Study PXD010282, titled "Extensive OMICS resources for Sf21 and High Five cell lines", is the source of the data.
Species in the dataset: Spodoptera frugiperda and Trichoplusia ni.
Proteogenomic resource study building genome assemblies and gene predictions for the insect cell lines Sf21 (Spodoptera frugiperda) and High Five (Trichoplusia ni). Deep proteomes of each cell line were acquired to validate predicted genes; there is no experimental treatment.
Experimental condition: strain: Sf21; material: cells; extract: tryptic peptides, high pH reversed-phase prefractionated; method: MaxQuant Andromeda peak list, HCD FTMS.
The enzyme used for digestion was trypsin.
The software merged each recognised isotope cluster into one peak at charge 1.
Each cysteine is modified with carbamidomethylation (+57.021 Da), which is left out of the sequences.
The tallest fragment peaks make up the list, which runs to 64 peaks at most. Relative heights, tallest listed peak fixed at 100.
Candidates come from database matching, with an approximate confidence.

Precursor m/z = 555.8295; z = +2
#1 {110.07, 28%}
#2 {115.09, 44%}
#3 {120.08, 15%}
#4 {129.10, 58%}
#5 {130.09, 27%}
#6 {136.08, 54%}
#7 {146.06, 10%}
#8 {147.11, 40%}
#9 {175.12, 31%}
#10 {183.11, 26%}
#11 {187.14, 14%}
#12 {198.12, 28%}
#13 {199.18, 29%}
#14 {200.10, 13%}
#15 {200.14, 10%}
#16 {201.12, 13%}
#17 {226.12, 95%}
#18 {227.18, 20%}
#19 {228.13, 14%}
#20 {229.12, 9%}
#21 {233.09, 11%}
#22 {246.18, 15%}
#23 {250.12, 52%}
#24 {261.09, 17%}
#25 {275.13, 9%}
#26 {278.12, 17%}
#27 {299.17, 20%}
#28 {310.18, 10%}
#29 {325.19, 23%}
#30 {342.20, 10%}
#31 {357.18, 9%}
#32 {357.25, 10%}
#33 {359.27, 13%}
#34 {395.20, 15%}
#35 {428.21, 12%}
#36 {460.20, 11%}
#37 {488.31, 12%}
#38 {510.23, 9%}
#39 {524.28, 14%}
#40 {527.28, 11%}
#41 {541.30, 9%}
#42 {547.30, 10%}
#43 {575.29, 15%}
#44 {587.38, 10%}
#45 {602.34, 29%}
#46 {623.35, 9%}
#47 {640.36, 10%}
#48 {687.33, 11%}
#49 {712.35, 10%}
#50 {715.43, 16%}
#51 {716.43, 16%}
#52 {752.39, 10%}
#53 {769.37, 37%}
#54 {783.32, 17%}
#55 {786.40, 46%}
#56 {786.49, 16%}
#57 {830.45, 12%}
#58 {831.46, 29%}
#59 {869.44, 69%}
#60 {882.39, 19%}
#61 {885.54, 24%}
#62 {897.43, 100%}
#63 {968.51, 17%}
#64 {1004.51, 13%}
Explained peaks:
m/z 147.11: y1
m/z 246.18: y2
m/z 359.27: y3
m/z 488.31: y4
m/z 587.38: y5
m/z 715.43: y6
m/z 885.54: y8
m/z 226.12: b2
m/z 325.19: b3
m/z 524.28: b5
m/z 623.35: b6
m/z 752.39: b7
m/z 129.10: y1-H2O
m/z 130.09: y1-NH3
m/z 198.12: a2
m/z 299.17: int. QVA
m/z 342.20: int. VEL
m/z 357.18: int. QVE
m/z 428.21: int. AQVE
Top candidate: PQVAQVELVK
Confidence: firm
Close rivals: none
Modifications: none
Calculated monoisotopic mass: 1109.6445 Da
Bond coverage: 8 of 9
Neutral mass: 1109.644 Da